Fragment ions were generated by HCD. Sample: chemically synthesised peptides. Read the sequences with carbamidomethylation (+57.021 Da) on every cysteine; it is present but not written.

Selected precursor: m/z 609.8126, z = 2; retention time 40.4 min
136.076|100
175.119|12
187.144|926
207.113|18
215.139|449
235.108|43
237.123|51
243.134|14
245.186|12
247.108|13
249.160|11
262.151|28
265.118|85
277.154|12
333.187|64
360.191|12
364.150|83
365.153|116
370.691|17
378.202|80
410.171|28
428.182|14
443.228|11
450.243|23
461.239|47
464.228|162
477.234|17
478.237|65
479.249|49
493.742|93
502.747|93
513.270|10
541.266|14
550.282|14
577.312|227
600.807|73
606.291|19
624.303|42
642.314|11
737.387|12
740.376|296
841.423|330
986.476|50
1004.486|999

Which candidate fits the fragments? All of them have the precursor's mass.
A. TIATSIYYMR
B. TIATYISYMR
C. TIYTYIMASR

TIYTYIMASR, option C. Matched ions (b and y): 4 for A, 5 for B and 14 for C.

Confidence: 0.99
Ion assignments:
136.076,imm(Y)
175.119,y1
187.144,a2
215.139,b2
237.123,int. YT-28
247.108,int. YT-18
249.160,int. IY-28
262.151,y2
265.118,int. YT
277.154,int. IY
333.187,y3
360.191,b3-18
370.691,y6^2
378.202,b3
410.171,int. YTY-18
428.182,int. YTY
461.239,b4-18
464.228,y4
479.249,b4
493.742,y8-18^2
502.747,y8^2
541.266,int. IYTY
550.282,y9-18^2
577.312,y5
600.807,prec-18^2
624.303,b5-18
642.314,b5
737.387,b6-18
740.376,y6
841.423,y7
986.476,y8-18
1004.486,y8